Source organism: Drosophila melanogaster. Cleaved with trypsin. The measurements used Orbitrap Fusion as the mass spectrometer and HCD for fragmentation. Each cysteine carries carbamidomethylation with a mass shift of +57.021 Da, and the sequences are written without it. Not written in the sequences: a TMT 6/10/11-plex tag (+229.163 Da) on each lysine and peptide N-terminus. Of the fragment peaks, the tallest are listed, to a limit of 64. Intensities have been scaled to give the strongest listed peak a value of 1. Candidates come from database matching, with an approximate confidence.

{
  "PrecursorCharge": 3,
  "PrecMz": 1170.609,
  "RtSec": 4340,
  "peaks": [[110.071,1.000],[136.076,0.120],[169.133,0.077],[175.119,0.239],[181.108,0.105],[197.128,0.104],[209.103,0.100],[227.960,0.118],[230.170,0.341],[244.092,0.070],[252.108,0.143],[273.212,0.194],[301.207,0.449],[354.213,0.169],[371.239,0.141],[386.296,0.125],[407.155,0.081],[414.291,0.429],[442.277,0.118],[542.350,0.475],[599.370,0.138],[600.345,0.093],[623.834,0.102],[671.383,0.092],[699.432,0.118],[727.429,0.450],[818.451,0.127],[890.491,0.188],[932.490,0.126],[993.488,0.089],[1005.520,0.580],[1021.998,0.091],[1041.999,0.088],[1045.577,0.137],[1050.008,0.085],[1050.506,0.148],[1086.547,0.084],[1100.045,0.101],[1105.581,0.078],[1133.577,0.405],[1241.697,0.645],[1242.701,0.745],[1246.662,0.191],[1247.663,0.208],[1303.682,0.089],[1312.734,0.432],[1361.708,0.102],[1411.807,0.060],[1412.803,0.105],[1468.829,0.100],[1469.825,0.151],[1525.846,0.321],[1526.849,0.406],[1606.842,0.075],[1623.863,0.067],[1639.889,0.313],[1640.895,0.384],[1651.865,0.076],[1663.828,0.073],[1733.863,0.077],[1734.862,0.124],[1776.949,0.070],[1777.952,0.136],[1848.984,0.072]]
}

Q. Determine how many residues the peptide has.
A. 33 residues in total.

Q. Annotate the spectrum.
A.
ion	m/z
y1 +R	175.119
y3 +PV	371.239
y4 +A	442.277
y6 +SA	600.345
y7 +A	671.383
y8 +F	818.451
y9 +N	932.490
y10 +L	1045.577
y12 +PV	1241.697
y13 +A	1312.734
y14 +V	1411.807
y15 +G	1468.829
y16 +G	1525.846
y17 +N	1639.889
y18 +H	1776.949
b1 +A	301.207
b2 +I	414.291
b3 +Q	542.350
b4 +G	599.370
b5 +Q	727.429
b6 +Y	890.491
b7 +D	1005.520
b8 +Q	1133.577
b9 +L	1246.662
b10 +G	1303.682
b15	1733.863
b19^2+	1050.008
y3-NH3	354.213
a1	273.212
a2	386.296
a5	699.432
a8	1105.581
int. PV-CO	169.133
int. AH-CO	181.108
int. PV	197.128
int. AH	209.103
int. DQ	244.092
int. HN	252.108
int. QYD	407.155
immonium H	110.071
immonium Y	136.076
cleaved tag	230.170
b19^2+ isotope	1050.506
y12 isotope	1242.701
b9 isotope	1247.663
y15 isotope	1469.825
y16 isotope	1526.849
y17 isotope	1640.895
b15 isotope	1734.862
y18 isotope	1777.952

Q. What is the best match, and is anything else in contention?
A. AIQGQYDQLGGSSQAHNGGVAPVLNFASAAPVR (high, 99%)

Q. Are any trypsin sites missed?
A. No missed cleavages.

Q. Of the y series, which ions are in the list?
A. y1, y3, y4, y6, y7, y8, y9, y10, y12, y13, y14, y15, y16, y17 and y18.

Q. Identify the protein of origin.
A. RE40518p (TwdlM, Q9VBE2), residues 236 to 268.

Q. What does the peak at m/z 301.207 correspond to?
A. m/z 301.207 = b1; the first residue (A), charge 1+.